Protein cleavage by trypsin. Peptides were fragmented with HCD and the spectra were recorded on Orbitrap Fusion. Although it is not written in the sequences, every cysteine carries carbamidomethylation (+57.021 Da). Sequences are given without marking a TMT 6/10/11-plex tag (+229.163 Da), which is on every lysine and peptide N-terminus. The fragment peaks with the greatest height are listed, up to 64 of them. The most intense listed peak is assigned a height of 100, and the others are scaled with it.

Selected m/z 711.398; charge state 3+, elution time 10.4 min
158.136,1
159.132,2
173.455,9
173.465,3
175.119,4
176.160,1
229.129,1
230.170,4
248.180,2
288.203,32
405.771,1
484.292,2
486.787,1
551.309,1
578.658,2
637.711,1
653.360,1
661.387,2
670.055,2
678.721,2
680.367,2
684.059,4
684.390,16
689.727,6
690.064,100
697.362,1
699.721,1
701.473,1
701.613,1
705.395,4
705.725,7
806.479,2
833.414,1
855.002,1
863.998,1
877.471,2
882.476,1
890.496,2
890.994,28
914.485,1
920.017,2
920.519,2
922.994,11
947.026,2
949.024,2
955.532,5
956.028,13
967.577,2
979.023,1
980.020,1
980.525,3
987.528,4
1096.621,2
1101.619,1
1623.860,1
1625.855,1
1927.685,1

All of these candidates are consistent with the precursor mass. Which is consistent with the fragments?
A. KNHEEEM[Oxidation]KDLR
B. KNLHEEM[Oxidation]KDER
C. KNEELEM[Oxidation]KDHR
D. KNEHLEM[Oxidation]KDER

A, i.e. KNHEEEM[Oxidation]KDLR.

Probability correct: 99%
Marked peaks: {"175.12": "y1", "288.20": "y2", "701.47": "b2", "967.58": "b4", "484.29": "b4²⁺", "1096.62": "b5", "922.99": "b9²⁺", "890.50": "y5-NH3", "1101.62": "y7-CH4SO", "914.49": "b9-NH3²⁺", "690.06": "prec-CH4SO³⁺", "705.40": "prec-H2O³⁺", "705.73": "prec-NH3³⁺", "230.17": "intact tag"}